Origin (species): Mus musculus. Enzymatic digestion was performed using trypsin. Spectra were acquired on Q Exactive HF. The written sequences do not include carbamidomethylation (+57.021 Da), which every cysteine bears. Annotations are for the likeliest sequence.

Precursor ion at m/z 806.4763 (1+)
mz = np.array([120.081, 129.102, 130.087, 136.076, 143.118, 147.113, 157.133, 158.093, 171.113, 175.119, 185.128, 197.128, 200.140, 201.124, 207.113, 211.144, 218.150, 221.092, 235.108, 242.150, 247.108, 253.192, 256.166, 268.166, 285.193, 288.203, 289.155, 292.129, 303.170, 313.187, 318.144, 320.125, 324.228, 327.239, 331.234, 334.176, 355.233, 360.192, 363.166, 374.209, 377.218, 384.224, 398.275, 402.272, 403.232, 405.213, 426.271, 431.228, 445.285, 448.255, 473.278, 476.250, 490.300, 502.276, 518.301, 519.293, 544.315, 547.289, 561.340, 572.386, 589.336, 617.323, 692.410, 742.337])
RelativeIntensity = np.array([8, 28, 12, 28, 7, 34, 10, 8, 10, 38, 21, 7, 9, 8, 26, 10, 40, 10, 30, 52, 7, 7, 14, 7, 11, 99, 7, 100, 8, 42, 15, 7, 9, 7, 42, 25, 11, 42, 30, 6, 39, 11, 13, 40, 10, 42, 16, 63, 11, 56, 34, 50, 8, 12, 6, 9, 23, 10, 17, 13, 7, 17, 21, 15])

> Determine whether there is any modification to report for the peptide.
No modification to report.

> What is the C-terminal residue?
K = lysine.

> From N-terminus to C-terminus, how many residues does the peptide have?
8 residues in total.

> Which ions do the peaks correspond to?
y1 +K at 147.113; y2 +A at 218.150; y3 +L at 331.234; y4 +A at 402.272; b2 +AY at 235.108; b3 +G at 292.129; b4 +L at 405.213; b5 +A at 476.250; b6 +L at 589.336; y1-H2O at 129.102; y2-H2O at 200.140; a2 at 207.113; a4 at 377.218; a5 at 448.255; a6 at 561.340; internal GLA at 242.150; internal ALA at 256.166; internal YGL at 334.176; internal GLAL at 355.233; imm Y at 136.076

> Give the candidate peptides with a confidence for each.
AYGLALAK
Match probability: 99%

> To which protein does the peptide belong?
Transketolase-like protein 2 (Tktl2, Q9D4D4), residues 325 to 332 (not unique: other genes encoding it, 1).

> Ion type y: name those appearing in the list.
y1, y2, y3 and y4.

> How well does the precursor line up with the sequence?
Against the calculated m/z of 806.4771, the error is -0.9 ppm.

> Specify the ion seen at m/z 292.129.
For m/z 292.129, the assignment is b3: the first 3 residues (AYG), charge 1+.